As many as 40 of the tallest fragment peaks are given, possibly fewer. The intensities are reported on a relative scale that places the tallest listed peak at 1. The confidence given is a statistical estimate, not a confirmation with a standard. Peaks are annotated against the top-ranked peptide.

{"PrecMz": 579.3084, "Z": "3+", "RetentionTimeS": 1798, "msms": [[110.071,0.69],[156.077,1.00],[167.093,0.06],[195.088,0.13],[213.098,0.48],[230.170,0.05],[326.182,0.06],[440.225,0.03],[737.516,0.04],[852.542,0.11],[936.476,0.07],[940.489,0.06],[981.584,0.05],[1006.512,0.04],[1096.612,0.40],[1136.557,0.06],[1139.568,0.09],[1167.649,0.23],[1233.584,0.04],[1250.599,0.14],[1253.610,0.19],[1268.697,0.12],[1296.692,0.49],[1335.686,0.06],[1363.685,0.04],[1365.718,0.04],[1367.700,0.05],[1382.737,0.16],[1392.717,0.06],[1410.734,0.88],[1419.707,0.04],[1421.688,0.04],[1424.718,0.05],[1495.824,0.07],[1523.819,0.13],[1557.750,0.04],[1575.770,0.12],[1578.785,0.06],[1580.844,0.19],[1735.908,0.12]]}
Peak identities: y1 +H 156.077; y2 +G 213.098; y3 +L 326.182; y4 +N 440.225; b1 +[+304.2071]-K[+304.2071] 737.516; b2 +D 852.542; b3 +E 981.584; b4 +D 1096.612; b5 +A 1167.649; b6 +E 1296.692; b7 +N 1410.734; b8 +L 1523.819; b9 +G 1580.844; y2-H2O 195.088; b7-H2O 1392.717; a6 1268.697; a7 1382.737; a8 1495.824; precursor 1735.908; imm H 110.071
Top hit: [+304.2071]-K[+304.2071]DEDAENLGH
Confidence: 0.99
Chemical formula: C61[13C]14H120N16[15N]4O26; Theoretical neutral mass: 1734.9034 Da; Mass error: -0.0 ppm; Matched intensity: 80%; Bond coverage: 9 of 9; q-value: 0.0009; From protein: Sodium/potassium-transporting ATPase subunit beta-2 (Atp1b2, P13638); Residues: 204-213; Species: Rattus norvegicus; Observed mass: 1734.903 Da; Order not fixed by the main ion series: none

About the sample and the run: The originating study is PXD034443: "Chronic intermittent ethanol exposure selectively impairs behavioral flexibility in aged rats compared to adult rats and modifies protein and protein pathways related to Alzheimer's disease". The sample was sourced from Rattus norvegicus. Sample details: material: hippocampus; time: aged (70 weeks old at start); tmt mix: ethanol gavage and water gavage rats; fraction: 14. Digestion enzyme: trypsin. The data come from Q Exactive HF.